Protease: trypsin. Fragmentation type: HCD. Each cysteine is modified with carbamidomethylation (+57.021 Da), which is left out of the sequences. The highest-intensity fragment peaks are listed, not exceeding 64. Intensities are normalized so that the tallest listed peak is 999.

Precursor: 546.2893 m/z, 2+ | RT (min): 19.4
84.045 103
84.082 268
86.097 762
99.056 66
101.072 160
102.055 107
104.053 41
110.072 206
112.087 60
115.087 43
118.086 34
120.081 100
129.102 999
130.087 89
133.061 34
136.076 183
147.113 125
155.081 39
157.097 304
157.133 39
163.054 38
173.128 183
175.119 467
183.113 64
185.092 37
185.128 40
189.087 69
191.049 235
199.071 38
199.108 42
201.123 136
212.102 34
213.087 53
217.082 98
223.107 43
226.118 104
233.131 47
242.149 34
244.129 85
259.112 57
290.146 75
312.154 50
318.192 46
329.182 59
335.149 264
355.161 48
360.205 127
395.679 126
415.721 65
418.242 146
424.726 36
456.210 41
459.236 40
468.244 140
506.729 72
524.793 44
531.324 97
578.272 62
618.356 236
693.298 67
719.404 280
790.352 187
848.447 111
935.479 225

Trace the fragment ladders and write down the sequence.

The precursor m/z of 546.2893 at charge 2+ translates to a neutral mass of 1090.564 Da.

Reading from the C-terminal end, the y series starts at water plus a proton (19.018):
y1 175.119: +156.101 = R
y2 290.146: +115.027 = D
y3 418.242: +128.096 = K
y4 531.324: +113.082 = L/I
y5 618.356: +87.032 = S
y6 719.404: +101.048 = T
y7 848.447: +129.043 = E
y8 935.479: +87.032 = S
How far from the last y ion to MH+? 156.09 = perhaps R, or G + V (order unknown)

The b series goes from the N-terminus, and its starting value is a proton (1.007):
b(n) 157.097: +156.090 = perhaps R, or G + V (order unknown)
b(n) 244.129: +87.032 = S

Result: [156.090]SETSLKDR, incomplete where a mass is shown. Mass does not tell L from I, so L stands for either.

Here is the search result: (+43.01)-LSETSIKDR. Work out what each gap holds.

(+43.01)-L accounts for the 156.090 gap (calc. 156.090).
Total: 1090.562 Da calculated, 1090.564 Da from the precursor.

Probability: 99%
Interpreted peaks:
- 84.045: imm(E-H2O)
- 84.082: imm(K-NH3)
- 86.097: imm(L/I)
- 102.055: imm(E)
- 112.087: imm(R-NH3)
- 129.102: a1
- 157.097: b1
- 173.128: SI-CO internal
- 175.119: y1
- 183.113: SI-H2O internal
- 189.087: TS internal
- 199.071: SE-H2O internal
- 201.123: SI internal
- 217.082: SE internal
- 226.118: b2-H2O
- 244.129: b2
- 290.146: y2
- 355.161: b3-H2O
- 360.205: y6 2+
- 415.721: y7-H2O 2+
- 418.242: y3
- 424.726: y7 2+
- 456.210: b4-H2O
- 459.236: b8 2+
- 468.244: y8 2+
- 531.324: y4
- 618.356: y5
- 719.404: y6
- 848.447: y7
- 935.479: y8